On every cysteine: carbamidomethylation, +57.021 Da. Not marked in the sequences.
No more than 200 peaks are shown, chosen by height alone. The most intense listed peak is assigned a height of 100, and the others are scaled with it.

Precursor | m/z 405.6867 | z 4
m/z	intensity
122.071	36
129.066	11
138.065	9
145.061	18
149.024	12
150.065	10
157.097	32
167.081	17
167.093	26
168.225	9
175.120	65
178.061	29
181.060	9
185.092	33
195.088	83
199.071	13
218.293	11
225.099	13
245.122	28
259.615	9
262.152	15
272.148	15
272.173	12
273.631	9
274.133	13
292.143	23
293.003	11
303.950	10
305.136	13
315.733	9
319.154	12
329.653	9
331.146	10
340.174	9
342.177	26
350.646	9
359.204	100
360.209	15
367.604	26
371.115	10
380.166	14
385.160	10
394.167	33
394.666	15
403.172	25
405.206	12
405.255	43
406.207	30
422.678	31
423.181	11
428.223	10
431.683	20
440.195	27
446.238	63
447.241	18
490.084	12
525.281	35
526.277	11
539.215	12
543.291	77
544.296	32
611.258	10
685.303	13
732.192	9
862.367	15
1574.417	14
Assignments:
175.120	y1 +R
262.152	y2 +S
359.204	y3 +P
446.238	y4 +S
543.291	y5 +P
272.148	y5++
195.088	b2 +GH
380.166	b4 +GQ
331.146	b7++ +HGS
403.172	b9++ +GS
862.367	b10 +G
431.683	b10++
245.122	y2-NH3
342.177	y3-NH3
428.223	y4-H2O
525.281	y5-H2O
350.646	b8-H2O++
394.167	b9-H2O++
422.678	b10-H2O++
167.093	a2
145.061	internal GS
157.097	internal SP-CO
167.081	internal SP-H2O
185.092	internal SP
360.209	y3 iso1
394.666	b9-H2O++ iso1
423.181	b10-H2O++ iso1
447.241	y4 iso1
544.296	y5 iso1
Proposed peptide: GHGQHGSGSGQSPSPSR (very high, 99%)
PTMs: none; Formula: C63H98N26O25; Theoretical neutral mass: 1618.7196 Da; Precursor mass error: -1.2 ppm; Share of listed intensity explained: 62%; Backbone bonds with an ion: 10 of 16; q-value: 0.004; Organism: Homo sapiens; Observed mass: 1618.718 Da; Specificity: one end was not made by the enzyme; Order taken from the database: G1-H2, G3-Q4, H5-S7, G8-S9, Q11-S12

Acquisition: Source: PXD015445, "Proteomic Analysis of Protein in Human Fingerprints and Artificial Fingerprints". The sample was sourced from Homo sapiens. The proteins were cleaved with trypsin. Spectra from Q Exactive, fragmentation method HCD.